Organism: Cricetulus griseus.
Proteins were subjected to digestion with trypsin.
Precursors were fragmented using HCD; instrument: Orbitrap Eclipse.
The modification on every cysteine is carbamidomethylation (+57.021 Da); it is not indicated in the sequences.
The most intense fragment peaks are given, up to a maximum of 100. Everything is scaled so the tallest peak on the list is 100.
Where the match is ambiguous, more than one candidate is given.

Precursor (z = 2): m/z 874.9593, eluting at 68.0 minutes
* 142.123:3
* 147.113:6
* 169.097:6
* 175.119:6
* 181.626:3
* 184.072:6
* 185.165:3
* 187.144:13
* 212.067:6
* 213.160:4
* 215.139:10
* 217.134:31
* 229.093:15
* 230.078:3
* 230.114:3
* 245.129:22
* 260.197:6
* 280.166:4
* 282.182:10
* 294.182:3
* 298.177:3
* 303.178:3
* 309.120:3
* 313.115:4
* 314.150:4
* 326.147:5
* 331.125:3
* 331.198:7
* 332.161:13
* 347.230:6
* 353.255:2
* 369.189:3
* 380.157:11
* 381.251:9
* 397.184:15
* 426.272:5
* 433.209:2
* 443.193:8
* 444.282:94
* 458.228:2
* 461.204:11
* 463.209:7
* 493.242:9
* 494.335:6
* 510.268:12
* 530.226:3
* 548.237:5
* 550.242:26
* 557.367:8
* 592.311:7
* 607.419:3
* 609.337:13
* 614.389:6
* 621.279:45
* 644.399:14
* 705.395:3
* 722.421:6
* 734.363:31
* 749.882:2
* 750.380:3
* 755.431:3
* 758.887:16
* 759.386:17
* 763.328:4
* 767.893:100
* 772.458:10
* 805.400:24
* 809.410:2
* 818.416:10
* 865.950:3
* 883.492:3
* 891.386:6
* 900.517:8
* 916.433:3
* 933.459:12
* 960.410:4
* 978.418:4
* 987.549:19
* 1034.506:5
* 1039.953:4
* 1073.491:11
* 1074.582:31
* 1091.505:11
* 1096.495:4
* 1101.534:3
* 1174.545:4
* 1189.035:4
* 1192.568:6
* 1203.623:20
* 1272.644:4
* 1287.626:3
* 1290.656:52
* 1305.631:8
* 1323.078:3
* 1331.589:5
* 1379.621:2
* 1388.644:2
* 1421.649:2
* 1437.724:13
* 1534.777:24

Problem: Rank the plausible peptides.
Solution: ITPFSESSQQSLPSLK
Confidence in the match: 99%

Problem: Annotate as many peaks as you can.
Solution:
y14++ 767.893
y4 444.282
y12 1290.656
PF-CO internal 217.134
y10 1074.582
y14 1534.777
PF internal 245.129
y11 1203.623
y9 987.549
y14-NH3++ 759.386
y14-H2O++ 758.887
y6 644.399
y13 1437.724
PFS internal 332.161
a2 187.144
PFSE internal 461.204
y15++ 818.416
y7 772.458
b2 215.139
y5 557.367
y8 900.517
b12 1305.631
y1 147.113
y3 347.230
y2 260.197
PFSES internal 548.237
y4-H2O 426.272
PFS-H2O internal 314.150
b11-H2O 1174.545
y12-H2O 1272.644
SLP-H2O internal 280.166
SLP internal 298.177
precursor-H2O++ 865.950
b3-H2O 294.182
y8-NH3 883.492
b12-H2O 1287.626
y7-NH3 755.431
TPFS internal 433.209
y15-H2O++ 809.410